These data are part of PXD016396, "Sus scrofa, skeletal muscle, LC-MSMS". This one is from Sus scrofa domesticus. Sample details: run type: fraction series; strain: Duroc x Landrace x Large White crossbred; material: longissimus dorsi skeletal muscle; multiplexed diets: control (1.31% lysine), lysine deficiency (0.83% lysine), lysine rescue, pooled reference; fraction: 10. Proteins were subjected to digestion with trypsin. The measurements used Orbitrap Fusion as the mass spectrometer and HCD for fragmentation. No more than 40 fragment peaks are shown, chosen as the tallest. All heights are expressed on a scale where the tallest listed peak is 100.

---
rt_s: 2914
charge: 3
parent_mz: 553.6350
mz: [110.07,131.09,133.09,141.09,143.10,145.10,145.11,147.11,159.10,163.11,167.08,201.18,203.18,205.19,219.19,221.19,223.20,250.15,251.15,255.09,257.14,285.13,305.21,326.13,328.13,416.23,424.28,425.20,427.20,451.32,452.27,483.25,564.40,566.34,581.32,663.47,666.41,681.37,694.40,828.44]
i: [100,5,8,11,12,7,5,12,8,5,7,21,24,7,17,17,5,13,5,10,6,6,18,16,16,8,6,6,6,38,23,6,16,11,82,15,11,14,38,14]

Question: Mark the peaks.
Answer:
  451.32 y1 +K(+304.21)
  566.34 y2 +D
  681.37 y3 +D
  828.44 y4 +F
  483.25 y5++ +H
  581.32 b2 +(+304.21)-FE
  694.40 b3 +I
  416.23 b4++ +H
  424.28 a1
  666.41 a3
  251.15 int IH
  257.14 int HF-CO
  285.13 int HF
  110.07 imm(H)

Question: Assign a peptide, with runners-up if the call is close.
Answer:
1. (+304.21)-FEIHFDDK(+304.21): 99%

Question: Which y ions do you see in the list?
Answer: y1, y2, y3, y4 and y5.

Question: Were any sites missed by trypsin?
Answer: None were missed.

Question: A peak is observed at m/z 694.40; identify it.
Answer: You are looking at b3 at m/z 694.40, which corresponds to the first 3 residues (FEI), charge 1+.

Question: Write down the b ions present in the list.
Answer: b2, b3 and b4.